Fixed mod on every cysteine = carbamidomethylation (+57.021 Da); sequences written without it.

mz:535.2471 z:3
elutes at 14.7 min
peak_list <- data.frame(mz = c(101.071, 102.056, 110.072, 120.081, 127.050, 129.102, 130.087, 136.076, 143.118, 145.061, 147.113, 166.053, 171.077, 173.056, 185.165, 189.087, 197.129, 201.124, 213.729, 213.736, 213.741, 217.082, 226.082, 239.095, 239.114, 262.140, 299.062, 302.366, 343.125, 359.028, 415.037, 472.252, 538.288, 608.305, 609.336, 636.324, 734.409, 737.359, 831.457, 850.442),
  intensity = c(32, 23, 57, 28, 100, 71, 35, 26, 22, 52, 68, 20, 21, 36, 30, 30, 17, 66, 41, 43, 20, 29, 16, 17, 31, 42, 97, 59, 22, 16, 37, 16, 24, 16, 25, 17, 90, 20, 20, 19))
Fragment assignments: y1 +K 147.113, y2 +D 262.140, y4 +YI 538.288, y6 +PV 734.409, y10++ 608.305, b2 +GD 173.056, y1-H2O 129.102, y1-NH3 130.087, a2 145.061, immonium E 102.056, immonium H 110.072, immonium Y 136.076
Proposed peptides:
  GDSENETHPVYIDK - 90%
Formula: C68H102N18O27
Theoretical neutral mass: 1602.7162 Da
Precursor error: +2.0 ppm
Bonds covered: 6 of 13
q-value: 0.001
Source protein: Uncharacterized protein (C3928_10510, A0A133WXA4)
Position in protein: 105-118
Neutral mass: 1602.719 Da
Order not fixed by the main ion series: G1-D2, S3-E4, N5-H8, P9-V10, Y11-I12

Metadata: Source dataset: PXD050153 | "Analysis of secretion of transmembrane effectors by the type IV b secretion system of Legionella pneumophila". In terms of species, the sample is from Legionella pneumophila. Proteolytic enzyme: trypsin. Spectra from Q Exactive, fragmentation method HCD.